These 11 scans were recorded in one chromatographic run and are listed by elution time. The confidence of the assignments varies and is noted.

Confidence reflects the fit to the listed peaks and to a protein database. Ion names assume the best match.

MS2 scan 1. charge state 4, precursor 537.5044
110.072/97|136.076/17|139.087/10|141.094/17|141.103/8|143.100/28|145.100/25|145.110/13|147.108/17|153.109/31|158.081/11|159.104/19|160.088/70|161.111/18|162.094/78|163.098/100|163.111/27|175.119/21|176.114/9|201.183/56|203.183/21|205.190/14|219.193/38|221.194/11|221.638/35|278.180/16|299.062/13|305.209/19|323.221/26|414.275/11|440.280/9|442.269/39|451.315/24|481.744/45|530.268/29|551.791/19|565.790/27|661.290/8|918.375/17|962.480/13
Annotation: 175.119 y1 +R; 661.290 y5; 918.375 y7 +PC(+57.02); 962.480 b6; 481.744 b6++; 530.268 b7++ +P; 565.790 b8++ +A; 110.072 imm. H; 305.209 tag ion
Ranked matches:
1. (+304.21)-ERDEAGPAPPC(+57.02)MMHSR picked at isotope +2 80%

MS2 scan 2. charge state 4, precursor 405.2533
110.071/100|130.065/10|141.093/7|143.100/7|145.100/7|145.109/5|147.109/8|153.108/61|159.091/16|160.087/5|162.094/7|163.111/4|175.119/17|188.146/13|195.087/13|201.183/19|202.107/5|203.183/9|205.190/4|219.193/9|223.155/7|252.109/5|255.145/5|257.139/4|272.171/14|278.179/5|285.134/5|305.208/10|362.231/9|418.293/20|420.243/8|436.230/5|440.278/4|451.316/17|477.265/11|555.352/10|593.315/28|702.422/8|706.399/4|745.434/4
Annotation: 451.316 y1 +K(+304.21); 418.293 b1 +(+304.21)-L; 555.352 b2 +H; 278.179 b2++; 702.422 b3 +F; 420.243 b4++ +H; 477.265 b5++ +N; 110.071 imm. H; 305.208 tag ion
Ranked matches:
1. (+304.21)-LHFHNLVK(+304.21) picked at isotope +2 99%

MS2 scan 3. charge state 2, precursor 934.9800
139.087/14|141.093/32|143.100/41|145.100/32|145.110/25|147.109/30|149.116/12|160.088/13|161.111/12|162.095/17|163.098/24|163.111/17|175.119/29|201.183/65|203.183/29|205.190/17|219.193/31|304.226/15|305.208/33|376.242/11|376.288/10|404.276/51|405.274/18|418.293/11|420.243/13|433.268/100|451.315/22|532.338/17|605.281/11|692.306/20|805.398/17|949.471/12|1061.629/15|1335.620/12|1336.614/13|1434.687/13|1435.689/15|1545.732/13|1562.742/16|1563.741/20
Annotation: 175.119 y1 +R; 605.281 y5; 692.306 y6 +S; 805.398 y7 +I; 1335.620 y11; 1434.687 y12 +V; 433.268 b1 +(+304.21)-Q; 532.338 b2 +V; 949.471 b5 +C(+57.02)EQ; 405.274 a1; 1336.614 y11 M+1; 1435.689 y12 M+1
Ranked matches:
1. (+304.21)-QVC(+57.02)EQLISGQMNR picked at isotope +2 99%

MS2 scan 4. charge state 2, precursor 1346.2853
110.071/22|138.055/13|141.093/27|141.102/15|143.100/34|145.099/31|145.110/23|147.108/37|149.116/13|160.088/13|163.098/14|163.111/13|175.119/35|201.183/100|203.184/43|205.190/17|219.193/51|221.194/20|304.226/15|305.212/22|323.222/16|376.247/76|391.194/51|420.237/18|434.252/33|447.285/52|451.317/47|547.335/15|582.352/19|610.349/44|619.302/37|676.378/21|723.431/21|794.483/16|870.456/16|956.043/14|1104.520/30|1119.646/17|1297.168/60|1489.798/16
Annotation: 451.317 y1 +K(+304.21); 794.483 y4 +ETL; 1119.646 y7 +PLD; 376.247 b1 +(+304.21)-A; 447.285 b2 +A; 610.349 b3 +Y; 723.431 b4 +L; 582.352 a3; 305.212 tag ion
Ranked matches:
1. (+304.21)-AAYLQETGK(+304.21)PLDETLK(+304.21) picked at isotope +2 85%

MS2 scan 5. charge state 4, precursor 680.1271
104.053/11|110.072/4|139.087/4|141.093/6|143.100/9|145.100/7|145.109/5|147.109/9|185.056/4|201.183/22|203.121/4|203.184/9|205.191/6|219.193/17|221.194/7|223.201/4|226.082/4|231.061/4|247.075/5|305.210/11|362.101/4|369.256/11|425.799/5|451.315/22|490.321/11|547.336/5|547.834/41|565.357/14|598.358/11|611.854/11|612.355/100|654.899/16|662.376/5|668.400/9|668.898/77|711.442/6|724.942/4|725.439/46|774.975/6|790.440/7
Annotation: 451.315 y1 +K(+304.21); 565.357 y2 +N; 369.256 b1++ +(+304.21)-K(+304.21); 425.799 b2++ +L; 490.321 b3++ +E; 547.834 b4++ +D; 612.355 b5++ +E; 668.898 b6++ +I; 725.439 b7++ +L; 774.975 b8++ +V; 662.376 y3-NH3; 231.061 int DD; 247.075 int MD; 362.101 int MDD; 104.053 imm. M; 305.210 tag ion
Ranked matches:
1. (+304.21)-K(+304.21)LEDEILVMDDQNNK(+304.21) picked at isotope +1 98%

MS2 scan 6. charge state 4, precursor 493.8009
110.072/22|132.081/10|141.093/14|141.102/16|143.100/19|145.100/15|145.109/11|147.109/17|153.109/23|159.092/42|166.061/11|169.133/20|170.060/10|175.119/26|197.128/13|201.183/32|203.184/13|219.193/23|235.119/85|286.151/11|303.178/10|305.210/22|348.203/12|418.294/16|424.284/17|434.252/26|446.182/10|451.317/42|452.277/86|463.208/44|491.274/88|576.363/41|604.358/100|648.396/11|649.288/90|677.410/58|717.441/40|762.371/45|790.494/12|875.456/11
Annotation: 451.317 y1 +K(+304.21); 677.410 y3 +PE; 790.494 y4 +L; 452.277 b1 +(+304.21)-F; 648.396 b3 +PV; 424.284 a1; 348.203 int PHL; 110.072 imm. H; 305.210 tag ion
Ranked matches:
1. (+304.21)-FPVISVPHLPEK(+304.21) picked at isotope +1 75%

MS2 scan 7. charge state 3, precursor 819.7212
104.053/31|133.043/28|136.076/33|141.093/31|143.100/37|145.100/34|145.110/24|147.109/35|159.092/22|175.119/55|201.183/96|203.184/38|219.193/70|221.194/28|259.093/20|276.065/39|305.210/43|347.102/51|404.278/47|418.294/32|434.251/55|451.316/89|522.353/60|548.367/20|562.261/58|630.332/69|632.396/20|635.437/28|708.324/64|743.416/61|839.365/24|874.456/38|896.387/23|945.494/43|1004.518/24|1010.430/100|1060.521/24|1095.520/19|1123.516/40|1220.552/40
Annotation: 175.119 y1 +R; 630.332 y5; 743.416 y6 +I; 874.456 y7 +M; 945.494 y8 +A; 1060.521 y9 +D; 1220.552 y10 +C(+57.02); 434.251 b1 +(+304.21)-E; 708.324 b3 +C(+57.02)N; 839.365 b4 +M; 896.387 b5 +G; 1010.430 b6 +N; 1123.516 b7 +L; 1095.520 a7; 347.102 int C(+57.02)DA; 104.053 imm. M; 133.043 imm. C(cam); 305.210 tag ion
Ranked matches:
1. (+304.21)-EC(+57.02)NMGNLIC(+57.02)DAMINNNLR picked at isotope +1 99%

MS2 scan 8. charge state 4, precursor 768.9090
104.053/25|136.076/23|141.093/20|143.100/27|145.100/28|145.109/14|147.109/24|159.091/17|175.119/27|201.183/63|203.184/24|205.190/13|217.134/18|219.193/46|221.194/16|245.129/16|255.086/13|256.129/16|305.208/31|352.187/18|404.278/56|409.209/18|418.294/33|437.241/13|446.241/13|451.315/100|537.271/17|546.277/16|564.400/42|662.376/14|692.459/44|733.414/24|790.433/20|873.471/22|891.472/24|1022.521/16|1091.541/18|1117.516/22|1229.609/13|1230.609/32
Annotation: 451.315 y1 +K(+304.21); 564.400 y2 +L; 692.459 y4 +GA; 404.278 b1 +(+304.21)-V; 662.376 b4 +SNG; 733.414 b5 +A; 790.433 b6 +G; 1022.521 b8 +TM; 873.471 b7-H2O; 1091.541 b9-H2O; 104.053 imm. M
Ranked matches:
1. (+304.21)-VSNGAGTMSVSLVADENPFAQGALK(+304.21) picked at isotope +1 75%
2. (+304.21)-VSNGAGTMSVSLVADENPFAQ(+0.98)GALK(+304.21) 10%

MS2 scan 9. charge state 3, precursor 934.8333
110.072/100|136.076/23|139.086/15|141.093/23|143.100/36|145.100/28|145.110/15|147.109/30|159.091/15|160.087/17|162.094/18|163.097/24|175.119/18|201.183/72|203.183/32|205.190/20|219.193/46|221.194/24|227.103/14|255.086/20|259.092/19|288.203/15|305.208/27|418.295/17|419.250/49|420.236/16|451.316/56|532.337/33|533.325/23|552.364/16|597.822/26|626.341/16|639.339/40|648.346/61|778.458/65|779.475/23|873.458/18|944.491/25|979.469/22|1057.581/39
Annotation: 451.316 y1 +K(+304.21); 552.364 y2 +T; 778.458 y4 +PE; 419.250 b1 +(+304.21)-N; 532.337 b2 +L; 873.458 b5 +PED; 944.491 b6 +A; 1057.581 b7 +I; 597.822 b8++ +H; 648.346 b9++ +T; 639.339 b9-H2O++; 227.103 int PE; 110.072 imm. H
Ranked matches:
1. (+304.21)-NLPEDAIHTMIENLQPETK(+304.21) picked at isotope +1 90%
2. (+304.21)-NLPEDAIHTMIEN(+0.98)LQPETK(+304.21) 5%

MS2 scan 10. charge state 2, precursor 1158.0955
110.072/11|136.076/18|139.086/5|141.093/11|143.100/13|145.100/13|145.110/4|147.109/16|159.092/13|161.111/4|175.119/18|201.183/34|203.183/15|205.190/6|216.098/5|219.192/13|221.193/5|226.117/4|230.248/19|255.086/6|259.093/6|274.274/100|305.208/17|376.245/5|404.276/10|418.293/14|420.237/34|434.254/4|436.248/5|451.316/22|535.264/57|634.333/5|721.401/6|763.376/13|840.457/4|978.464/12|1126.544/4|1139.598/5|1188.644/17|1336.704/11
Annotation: 175.119 y1 +R; 721.401 y6; 1188.644 y10; 420.237 b1 +(+304.21)-D; 535.264 b2 +D; 634.333 b3 +V; 763.376 b4 +E; 978.464 b6 +SQ; 159.092 imm. W
Ranked matches:
1. (+304.21)-DDVESQFPAWISQFLAR picked at isotope +2 99%

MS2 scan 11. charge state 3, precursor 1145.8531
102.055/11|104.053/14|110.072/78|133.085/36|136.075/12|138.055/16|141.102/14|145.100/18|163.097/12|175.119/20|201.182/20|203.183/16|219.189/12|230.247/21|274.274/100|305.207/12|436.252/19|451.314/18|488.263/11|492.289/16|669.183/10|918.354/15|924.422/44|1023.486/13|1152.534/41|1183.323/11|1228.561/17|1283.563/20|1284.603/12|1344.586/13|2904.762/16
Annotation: 175.119 y1 +R; 492.289 y4 +AFV; 1228.561 y10; 436.252 b1 +(+304.21)-M; 924.422 b5; 1023.486 b6 +V; 1152.534 b7 +E; 1283.563 b8 +M; 102.055 imm. E; 104.053 imm. M; 110.072 imm. H; 136.075 imm. Y
Ranked matches:
1. (+304.21)-MTEEEVEMLVAGHEDSN(+0.98)GC(+57.02)INYEAFVR picked at isotope +1 85%

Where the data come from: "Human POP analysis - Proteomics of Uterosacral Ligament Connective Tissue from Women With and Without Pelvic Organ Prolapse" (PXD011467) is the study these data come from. Derived from Homo sapiens. Tissue ground in liquid nitrogen, extracted in SDS/DTT/Tris buffer at 95 °C with sonication, tryptic digestion, iTRAQ labelling, LC-MS/MS on a Q Exactive. Sample conditions: material: uterosacral ligament connective tissue. Cleavage enzyme: trypsin. The peptides were measured on Q Exactive.